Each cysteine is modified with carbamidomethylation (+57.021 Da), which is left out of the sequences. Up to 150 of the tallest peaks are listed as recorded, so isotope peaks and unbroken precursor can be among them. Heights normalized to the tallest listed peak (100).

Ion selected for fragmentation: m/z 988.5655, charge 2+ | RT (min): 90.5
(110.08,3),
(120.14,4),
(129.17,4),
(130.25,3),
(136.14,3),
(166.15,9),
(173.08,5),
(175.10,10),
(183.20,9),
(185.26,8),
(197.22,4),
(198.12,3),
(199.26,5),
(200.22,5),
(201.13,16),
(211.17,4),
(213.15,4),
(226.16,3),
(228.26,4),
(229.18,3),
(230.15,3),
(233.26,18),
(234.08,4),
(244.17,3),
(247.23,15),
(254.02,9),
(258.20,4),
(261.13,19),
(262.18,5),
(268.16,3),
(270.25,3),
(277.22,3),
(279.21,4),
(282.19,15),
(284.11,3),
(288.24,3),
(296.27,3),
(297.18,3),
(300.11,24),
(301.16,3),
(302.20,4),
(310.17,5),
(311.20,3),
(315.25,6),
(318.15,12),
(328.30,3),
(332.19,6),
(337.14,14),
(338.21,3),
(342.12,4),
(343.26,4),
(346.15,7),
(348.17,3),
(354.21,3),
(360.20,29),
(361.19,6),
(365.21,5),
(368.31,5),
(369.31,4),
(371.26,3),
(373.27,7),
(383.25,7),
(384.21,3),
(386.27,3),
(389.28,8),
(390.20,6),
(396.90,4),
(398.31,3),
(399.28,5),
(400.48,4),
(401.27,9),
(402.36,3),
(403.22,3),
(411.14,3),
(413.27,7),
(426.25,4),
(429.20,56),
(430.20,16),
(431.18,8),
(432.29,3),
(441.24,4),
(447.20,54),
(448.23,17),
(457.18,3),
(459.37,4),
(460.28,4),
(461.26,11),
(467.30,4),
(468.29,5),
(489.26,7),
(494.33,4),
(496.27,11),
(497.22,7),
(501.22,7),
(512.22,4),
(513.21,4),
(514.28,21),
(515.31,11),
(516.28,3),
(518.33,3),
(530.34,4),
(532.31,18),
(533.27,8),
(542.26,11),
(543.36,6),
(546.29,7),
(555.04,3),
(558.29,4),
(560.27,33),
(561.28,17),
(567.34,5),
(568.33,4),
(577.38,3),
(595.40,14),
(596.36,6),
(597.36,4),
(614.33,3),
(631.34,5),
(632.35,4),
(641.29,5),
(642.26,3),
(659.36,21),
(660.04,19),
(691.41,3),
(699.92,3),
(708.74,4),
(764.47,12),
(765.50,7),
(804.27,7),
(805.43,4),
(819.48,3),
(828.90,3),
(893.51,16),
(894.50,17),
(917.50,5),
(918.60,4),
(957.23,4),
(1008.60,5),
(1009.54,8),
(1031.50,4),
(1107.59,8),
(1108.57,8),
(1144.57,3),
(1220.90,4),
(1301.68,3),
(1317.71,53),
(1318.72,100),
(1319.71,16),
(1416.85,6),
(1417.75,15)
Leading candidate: EAVM(ox)IVPIVDEHLILIR
Reliability: 99%
Other candidates: -
Modifications: oxidation on M4
Monoisotopic mass: 1975.1176 Da
Error: -0.6 ppm
Intensity explained: 36%
Bond coverage: 13 of 16
Measured neutral mass: 1975.116 Da
Annotation: 175.10 [y1] | 288.24 [y2] | 401.27 [y3] | 514.28 [y4] | 764.47 [y6] | 893.51 [y7] | 1008.60 [y8] | 1107.59 [y9] | 1317.71 [y11] | 1416.85 [y12] | 201.13 [b2] | 300.11 [b3] | 447.20 [b4] | 560.27 [b5] | 659.36 [b6] | 383.25 [y3-H2O] | 183.20 [b2-H2O] | 282.19 [b3-H2O] | 429.20 [b4-H2O] | 542.26 [b5-H2O] | 641.29 [b6-H2O] | 173.08 [a2] | 532.31 [a5] | 631.34 [a6] | 110.08 [imm H] | 402.36 [y3 13C] | 430.20 [b4-H2O 13C] | 448.23 [b4 13C]

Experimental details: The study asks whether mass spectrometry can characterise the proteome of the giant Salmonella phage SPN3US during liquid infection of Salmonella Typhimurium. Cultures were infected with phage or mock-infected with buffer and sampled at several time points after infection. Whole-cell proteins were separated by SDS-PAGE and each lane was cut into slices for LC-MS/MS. Sample details: organism: Salmonella enterica serovar Typhimurium; material: cells; medium: M9CA medium with glucose. Digestion protease: trypsin. Analysis was carried out on Orbitrap Fusion Lumos. The fragment scans are low resolution (about ±0.5 m/z).